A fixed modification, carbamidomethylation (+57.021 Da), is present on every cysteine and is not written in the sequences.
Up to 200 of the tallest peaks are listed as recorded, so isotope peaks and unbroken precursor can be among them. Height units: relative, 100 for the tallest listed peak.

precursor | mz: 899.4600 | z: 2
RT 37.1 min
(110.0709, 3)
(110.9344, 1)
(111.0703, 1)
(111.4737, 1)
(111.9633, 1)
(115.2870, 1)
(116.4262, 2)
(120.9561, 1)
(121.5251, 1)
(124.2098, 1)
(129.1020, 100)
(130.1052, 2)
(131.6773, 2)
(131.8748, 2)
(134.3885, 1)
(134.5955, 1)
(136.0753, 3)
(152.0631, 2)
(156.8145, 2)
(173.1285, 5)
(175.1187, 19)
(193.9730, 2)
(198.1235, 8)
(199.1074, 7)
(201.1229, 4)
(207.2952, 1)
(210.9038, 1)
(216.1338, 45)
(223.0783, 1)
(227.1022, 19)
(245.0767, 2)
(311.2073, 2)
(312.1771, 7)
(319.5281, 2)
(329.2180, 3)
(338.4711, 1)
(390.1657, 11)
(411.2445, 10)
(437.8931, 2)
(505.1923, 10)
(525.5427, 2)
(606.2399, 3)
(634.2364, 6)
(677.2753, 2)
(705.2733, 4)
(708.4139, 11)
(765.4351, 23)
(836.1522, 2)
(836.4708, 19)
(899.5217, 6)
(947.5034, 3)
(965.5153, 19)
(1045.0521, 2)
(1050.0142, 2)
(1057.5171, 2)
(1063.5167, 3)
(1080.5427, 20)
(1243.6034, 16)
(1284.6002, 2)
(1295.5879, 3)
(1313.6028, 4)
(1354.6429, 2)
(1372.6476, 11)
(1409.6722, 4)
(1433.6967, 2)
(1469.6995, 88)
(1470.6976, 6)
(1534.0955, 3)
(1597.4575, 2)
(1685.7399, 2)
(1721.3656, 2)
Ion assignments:
- 175.12: y(1)+
- 312.18: y(2)+
- 411.24: y(3)+
- 708.41: y(6)+
- 765.44: y(7)+
- 836.47: y(8)+
- 965.52: y(9)+
- 1080.54: y(10)+
- 1243.60: y(11)+
- 1372.65: y(12)+
- 1469.70: y(13)+
- 201.12: b(2)+
- 329.22: b(3)+
- 947.50: y(9)-H2O+
- 1063.52: y(10)-NH3+
- 1354.64: y(12)-H2O+
- 311.21: b(3)-H2O+
- 173.13: a(2)+
- 198.12: internal SK-H2O
- 199.11: internal PE-CO
- 216.13: internal SK
- 227.10: internal PE
- 245.08: internal DE
- 390.17: internal PEY
- 505.19: internal PEYD
- 634.24: internal PEYDE
- 705.27: internal PEYDEA
- 110.07: Imm-H
- 136.08: Imm-Y
- 1470.70: y(13)+ 13C
Peptide call: ISKPEYDEAGPSIVHR [almost certain, 99%]
Modifications: none | Molecular formula: C79H124N22O26 | Error: -0.1 ppm | Explained intensity: 69% | Precursor neutral mass: 1796.905 Da | Residues the ladder does not order: I1-S2, P11-I13

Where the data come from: The sample was taken from Homo sapiens. Sample conditions: clinical group: histologically normal; time: adult; material: rectum; extract: basic reversed-phase peptide fractionation; method: basic reversed-phase fractionation, LTQ Orbitrap Elite; fraction: 24. Tandem mass spectra were obtained by HCD.